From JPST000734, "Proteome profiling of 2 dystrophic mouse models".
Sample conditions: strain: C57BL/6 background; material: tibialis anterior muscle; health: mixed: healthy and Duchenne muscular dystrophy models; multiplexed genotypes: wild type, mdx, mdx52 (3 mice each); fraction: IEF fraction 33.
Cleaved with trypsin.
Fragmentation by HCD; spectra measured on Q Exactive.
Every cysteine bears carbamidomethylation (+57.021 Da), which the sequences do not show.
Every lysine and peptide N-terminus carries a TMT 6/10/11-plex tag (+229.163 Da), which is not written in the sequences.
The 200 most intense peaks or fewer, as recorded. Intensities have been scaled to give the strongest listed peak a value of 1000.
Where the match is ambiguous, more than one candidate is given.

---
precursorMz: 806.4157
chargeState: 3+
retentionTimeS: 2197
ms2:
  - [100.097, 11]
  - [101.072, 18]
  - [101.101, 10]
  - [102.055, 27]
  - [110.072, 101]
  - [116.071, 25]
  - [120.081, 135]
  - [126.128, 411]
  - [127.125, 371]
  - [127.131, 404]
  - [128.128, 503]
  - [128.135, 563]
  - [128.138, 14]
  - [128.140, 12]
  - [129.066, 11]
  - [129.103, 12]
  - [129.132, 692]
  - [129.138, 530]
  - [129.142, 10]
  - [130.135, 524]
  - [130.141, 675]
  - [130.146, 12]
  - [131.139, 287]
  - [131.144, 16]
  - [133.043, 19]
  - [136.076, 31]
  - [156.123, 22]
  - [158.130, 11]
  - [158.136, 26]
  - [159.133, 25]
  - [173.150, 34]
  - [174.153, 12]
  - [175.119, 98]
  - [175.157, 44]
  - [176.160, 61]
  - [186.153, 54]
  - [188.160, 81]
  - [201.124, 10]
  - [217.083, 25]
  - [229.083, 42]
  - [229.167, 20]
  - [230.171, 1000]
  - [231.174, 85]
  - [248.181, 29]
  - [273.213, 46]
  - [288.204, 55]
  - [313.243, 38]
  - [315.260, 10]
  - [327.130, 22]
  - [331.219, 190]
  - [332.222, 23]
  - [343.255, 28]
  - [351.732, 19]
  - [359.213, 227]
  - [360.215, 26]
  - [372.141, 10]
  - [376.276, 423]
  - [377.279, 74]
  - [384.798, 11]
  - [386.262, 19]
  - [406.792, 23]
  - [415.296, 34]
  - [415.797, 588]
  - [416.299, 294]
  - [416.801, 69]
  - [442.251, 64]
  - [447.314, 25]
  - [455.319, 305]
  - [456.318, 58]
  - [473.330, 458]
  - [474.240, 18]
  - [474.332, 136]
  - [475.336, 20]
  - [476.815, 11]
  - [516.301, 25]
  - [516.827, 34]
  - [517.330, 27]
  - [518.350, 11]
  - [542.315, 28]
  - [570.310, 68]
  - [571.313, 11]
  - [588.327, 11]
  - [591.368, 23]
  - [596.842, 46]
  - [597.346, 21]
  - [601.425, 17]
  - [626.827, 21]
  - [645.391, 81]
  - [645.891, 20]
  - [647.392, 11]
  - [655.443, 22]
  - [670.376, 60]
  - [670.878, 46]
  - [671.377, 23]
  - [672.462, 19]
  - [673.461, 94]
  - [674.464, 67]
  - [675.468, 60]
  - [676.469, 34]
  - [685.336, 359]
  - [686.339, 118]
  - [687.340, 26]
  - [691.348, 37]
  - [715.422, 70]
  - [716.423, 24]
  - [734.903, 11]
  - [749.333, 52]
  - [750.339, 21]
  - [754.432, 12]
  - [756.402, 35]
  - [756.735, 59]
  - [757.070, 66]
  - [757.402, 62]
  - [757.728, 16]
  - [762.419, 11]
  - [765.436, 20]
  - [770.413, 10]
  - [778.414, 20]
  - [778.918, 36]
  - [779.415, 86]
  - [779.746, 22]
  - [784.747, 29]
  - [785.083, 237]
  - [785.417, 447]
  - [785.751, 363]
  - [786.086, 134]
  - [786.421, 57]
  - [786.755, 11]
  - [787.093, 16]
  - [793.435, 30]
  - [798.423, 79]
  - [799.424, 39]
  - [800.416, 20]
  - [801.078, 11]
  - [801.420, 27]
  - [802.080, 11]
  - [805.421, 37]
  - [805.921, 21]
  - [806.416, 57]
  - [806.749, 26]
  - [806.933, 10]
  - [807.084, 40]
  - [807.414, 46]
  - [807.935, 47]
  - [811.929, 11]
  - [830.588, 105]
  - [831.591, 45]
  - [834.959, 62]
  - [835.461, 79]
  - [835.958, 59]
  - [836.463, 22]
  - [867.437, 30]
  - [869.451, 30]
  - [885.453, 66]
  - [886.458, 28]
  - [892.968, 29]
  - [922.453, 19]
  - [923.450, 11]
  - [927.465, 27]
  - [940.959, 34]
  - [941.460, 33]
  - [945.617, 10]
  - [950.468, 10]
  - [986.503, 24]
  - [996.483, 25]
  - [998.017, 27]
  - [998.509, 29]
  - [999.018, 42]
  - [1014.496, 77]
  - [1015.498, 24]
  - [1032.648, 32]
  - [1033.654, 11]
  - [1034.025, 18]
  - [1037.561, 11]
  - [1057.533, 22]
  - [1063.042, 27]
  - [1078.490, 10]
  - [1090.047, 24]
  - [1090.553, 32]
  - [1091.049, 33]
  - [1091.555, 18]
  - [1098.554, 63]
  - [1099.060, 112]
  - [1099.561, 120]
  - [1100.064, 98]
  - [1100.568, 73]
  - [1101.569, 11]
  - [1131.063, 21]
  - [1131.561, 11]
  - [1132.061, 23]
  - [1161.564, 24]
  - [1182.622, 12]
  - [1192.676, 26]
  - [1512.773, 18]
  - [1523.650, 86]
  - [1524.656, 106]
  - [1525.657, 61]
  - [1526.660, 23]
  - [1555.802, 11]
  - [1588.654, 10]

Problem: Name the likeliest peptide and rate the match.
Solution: EM[+15.9949]QDLSEFCSDKPK, 99%

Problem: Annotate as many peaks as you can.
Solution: 376.28 (y1) | 473.33 (y2) | 830.59 (y3) | 415.80 (y3^2+) | 945.62 (y4) | 1032.65 (y5) | 516.83 (y5^2+) | 1192.68 (y6) | 596.84 (y6^2+) | 670.38 (y7^2+) | 734.90 (y8^2+) | 778.41 (y9^2+) | 834.96 (y10^2+) | 359.21 (b1) | 749.33 (b4) | 1078.49 (b7) | 455.32 (y2-H2O) | 588.33 (y6-NH3^2+) | 442.25 (b2-CH4SO) | 570.31 (b3-CH4SO) | 685.34 (b4-CH4SO) | 798.42 (b5-CH4SO) | 885.45 (b6-CH4SO) | 1014.50 (b7-CH4SO) | 1161.56 (b8-CH4SO) | 1523.65 (b11-CH4SO) | 331.22 (a1) | 785.08 (parent-CH4SO^3+) | 800.42 (parent-H2O^3+) | 806.42 (parent^3+) | 101.07 (imm Q) | 102.06 (imm E) | 120.08 (imm F) | 133.04 (imm C(cam)) | 230.17 (cleaved tag) | 126.13 (tag reporter) | 127.13 (tag reporter) | 127.13 (tag reporter) | 128.13 (tag reporter) | 128.14 (tag reporter) | 128.14 (tag reporter) | 128.14 (tag reporter) | 129.13 (tag reporter) | 129.14 (tag reporter) | 129.14 (tag reporter) | 130.14 (tag reporter) | 130.14 (tag reporter) | 130.15 (tag reporter) | 131.14 (tag reporter) | 131.14 (tag reporter) | 231.17 (cleaved tag 13C) | 332.22 (a1 13C) | 360.22 (b1 13C) | 377.28 (y1 13C) | 416.30 (y3^2+ 13C) | 416.80 (y3^2+ 13C2) | 456.32 (y2-H2O 13C) | 474.33 (y2 13C) | 475.34 (y2 13C2) | 517.33 (y5^2+ 13C) | 571.31 (b3-CH4SO 13C) | 597.35 (y6^2+ 13C) | 670.88 (y7^2+ 13C) | 671.38 (y7^2+ 13C2) | 686.34 (b4-CH4SO 13C) | 687.34 (b4-CH4SO 13C2) | 750.34 (b4 13C) | 778.92 (y9^2+ 13C) | 785.42 (parent-CH4SO^3+ 13C) | 785.75 (parent-CH4SO^3+ 13C2) | 786.09 (parent-CH4SO^3+ 13C3) | 799.42 (b5-CH4SO 13C) | 806.75 (parent^3+ 13C) | 807.08 (parent^3+ 13C2) | 807.41 (parent^3+ 13C3) | 831.59 (y3 13C) | 835.46 (y10^2+ 13C) | 835.96 (y10^2+ 13C2) | 836.46 (y10^2+ 13C3) | 886.46 (b6-CH4SO 13C) | 1015.50 (b7-CH4SO 13C) | 1033.65 (y5 13C) | 1524.66 (b11-CH4SO 13C) | 1525.66 (b11-CH4SO 13C2) | 1526.66 (b11-CH4SO 13C3)

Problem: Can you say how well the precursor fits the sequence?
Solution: Calc. m/z 806.4147, error +1.2 ppm.

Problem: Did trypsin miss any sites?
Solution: Count: 0.

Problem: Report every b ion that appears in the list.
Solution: b1, b4 and b7.